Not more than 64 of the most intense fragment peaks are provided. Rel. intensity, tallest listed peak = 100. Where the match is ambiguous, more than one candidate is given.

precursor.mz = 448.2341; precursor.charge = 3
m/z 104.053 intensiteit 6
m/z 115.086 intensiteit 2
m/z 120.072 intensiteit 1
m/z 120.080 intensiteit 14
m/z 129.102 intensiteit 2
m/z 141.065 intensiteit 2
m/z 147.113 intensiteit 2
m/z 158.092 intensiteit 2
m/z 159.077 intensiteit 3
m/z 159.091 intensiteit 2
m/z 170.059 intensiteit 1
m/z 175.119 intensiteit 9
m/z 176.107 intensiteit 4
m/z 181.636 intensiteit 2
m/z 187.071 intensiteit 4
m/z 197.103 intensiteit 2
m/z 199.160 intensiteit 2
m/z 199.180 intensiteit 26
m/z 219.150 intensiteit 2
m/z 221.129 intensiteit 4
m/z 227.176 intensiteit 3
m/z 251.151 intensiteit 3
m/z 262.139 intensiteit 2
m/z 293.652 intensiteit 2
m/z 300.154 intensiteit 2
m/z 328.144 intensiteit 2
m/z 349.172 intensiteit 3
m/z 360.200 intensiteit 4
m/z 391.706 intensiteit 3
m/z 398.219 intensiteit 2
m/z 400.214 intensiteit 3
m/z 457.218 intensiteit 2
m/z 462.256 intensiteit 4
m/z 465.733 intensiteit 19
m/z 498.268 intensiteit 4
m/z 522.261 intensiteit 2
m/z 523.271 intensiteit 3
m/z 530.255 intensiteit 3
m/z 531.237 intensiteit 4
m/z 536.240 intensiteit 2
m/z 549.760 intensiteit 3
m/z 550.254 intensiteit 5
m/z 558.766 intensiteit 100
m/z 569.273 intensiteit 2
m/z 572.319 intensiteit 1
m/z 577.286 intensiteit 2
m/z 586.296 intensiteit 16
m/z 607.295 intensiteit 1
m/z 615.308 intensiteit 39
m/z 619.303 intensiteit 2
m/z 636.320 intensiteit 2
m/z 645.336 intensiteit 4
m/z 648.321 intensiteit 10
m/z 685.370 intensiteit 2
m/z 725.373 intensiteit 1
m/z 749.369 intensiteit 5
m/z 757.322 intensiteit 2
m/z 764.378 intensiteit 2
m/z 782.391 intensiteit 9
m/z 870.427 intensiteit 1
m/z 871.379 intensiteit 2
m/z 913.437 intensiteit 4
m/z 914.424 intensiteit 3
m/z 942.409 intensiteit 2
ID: LLGEMGRPENAR
Estimated probability: 0.99
Monoisotopic mass: 1341.6823 Da | Explained intensity: 70%
Ions assigned:
m/z 104.053 intensiteit 6 = Imm-M
m/z 115.086 intensiteit 2 = ?
m/z 120.072 intensiteit 1 = ?
m/z 120.080 intensiteit 14 = ?
m/z 129.102 intensiteit 2 = ?
m/z 141.065 intensiteit 2 = ?
m/z 147.113 intensiteit 2 = ?
m/z 158.092 intensiteit 2 = y(1)-NH3+
m/z 159.077 intensiteit 3 = int(GE-CO)
m/z 159.091 intensiteit 2 = ?
m/z 170.059 intensiteit 1 = ?
m/z 175.119 intensiteit 9 = y(1)+
m/z 176.107 intensiteit 4 = ?
m/z 181.636 intensiteit 2 = ?
m/z 187.071 intensiteit 4 = int(GE)
m/z 197.103 intensiteit 2 = ?
m/z 199.160 intensiteit 2 = ?
m/z 199.180 intensiteit 26 = a(2)+
m/z 219.150 intensiteit 2 = ?
m/z 221.129 intensiteit 4 = ?
m/z 227.176 intensiteit 3 = b(2)+
m/z 251.151 intensiteit 3 = ?
m/z 262.139 intensiteit 2 = ?
m/z 293.652 intensiteit 2 = y(5)++
m/z 300.154 intensiteit 2 = int(LGE)
m/z 328.144 intensiteit 2 = ?
m/z 349.172 intensiteit 3 = ?
m/z 360.200 intensiteit 4 = y(3)+
m/z 391.706 intensiteit 3 = ?
m/z 398.219 intensiteit 2 = ?
m/z 400.214 intensiteit 3 = y(7)++
m/z 457.218 intensiteit 2 = y(8)-NH3++
m/z 462.256 intensiteit 4 = ?
m/z 465.733 intensiteit 19 = y(8)++
m/z 498.268 intensiteit 4 = ?
m/z 522.261 intensiteit 2 = ?
m/z 523.271 intensiteit 3 = ?
m/z 530.255 intensiteit 3 = y(9)++
m/z 531.237 intensiteit 4 = ?
m/z 536.240 intensiteit 2 = ?
m/z 549.760 intensiteit 3 = y(10)-H2O++
m/z 550.254 intensiteit 5 = y(10)-NH3++
m/z 558.766 intensiteit 100 = y(10)++
m/z 569.273 intensiteit 2 = y(5)-NH3+
m/z 572.319 intensiteit 1 = ?
m/z 577.286 intensiteit 2 = ?
m/z 586.296 intensiteit 16 = y(5)+
m/z 607.295 intensiteit 1 = ?
m/z 615.308 intensiteit 39 = y(11)++
m/z 619.303 intensiteit 2 = ?
m/z 636.320 intensiteit 2 = ?
m/z 645.336 intensiteit 4 = ?
m/z 648.321 intensiteit 10 = ?
m/z 685.370 intensiteit 2 = ?
m/z 725.373 intensiteit 1 = y(6)-NH3+
m/z 749.369 intensiteit 5 = ?
m/z 757.322 intensiteit 2 = ?
m/z 764.378 intensiteit 2 = ?
m/z 782.391 intensiteit 9 = y(7)-NH3+
m/z 870.427 intensiteit 1 = ?
m/z 871.379 intensiteit 2 = ?
m/z 913.437 intensiteit 4 = y(8)-NH3+
m/z 914.424 intensiteit 3 = ?
m/z 942.409 intensiteit 2 = ?
Probable second peptide in the scan: FTADLSDK, charge 2, m/z 448.72; its peaks: 147.11 y(1)+, 262.14 y(2)+, 349.17 y(3)+, 462.26 y(4)+, 577.29 y(5)+, 648.32 y(6)+, 749.37 y(7)+

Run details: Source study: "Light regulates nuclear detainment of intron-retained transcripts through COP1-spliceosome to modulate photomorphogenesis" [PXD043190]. Biological source: Arabidopsis thaliana. Sample details: genotype: DCS1 overexpression (YFP tag); treatment: immunoprecipitation bait DCS1 (YFP tag). The protein sample was treated with trypsin for digestion. Recorded with HCD fragmentation (instrument: Orbitrap Fusion).